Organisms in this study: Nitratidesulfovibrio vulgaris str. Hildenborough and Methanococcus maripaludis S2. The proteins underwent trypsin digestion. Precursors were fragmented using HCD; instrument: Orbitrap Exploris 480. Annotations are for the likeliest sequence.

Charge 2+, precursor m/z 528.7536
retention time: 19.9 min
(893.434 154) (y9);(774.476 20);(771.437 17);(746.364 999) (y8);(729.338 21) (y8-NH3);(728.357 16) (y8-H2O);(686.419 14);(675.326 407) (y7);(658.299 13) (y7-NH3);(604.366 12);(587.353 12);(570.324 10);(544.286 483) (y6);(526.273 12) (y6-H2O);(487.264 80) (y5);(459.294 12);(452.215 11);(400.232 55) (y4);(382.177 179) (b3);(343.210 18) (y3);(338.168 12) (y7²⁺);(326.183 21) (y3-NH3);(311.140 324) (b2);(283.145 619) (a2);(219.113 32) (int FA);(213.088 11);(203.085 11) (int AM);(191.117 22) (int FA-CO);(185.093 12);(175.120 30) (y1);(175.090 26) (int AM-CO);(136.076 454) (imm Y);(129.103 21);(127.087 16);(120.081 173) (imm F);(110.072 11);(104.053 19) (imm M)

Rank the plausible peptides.
YFAMGSGPAR
How sure: 0.99
Lower-ranked matches: -

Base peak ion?
Peak m/z 746.364 -> y8: the last 8 residues (AMGSGPAR), charge 1+.

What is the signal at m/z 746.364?
m/z 746.364 is identified as y8, representing the last 8 residues (AMGSGPAR), charge 1+.

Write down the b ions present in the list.
b2 and b3.

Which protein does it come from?
Methenyltetrahydromethanopterin cyclohydrolase (mch, Q6LY02, Methanococcus maripaludis), residues 106 to 115.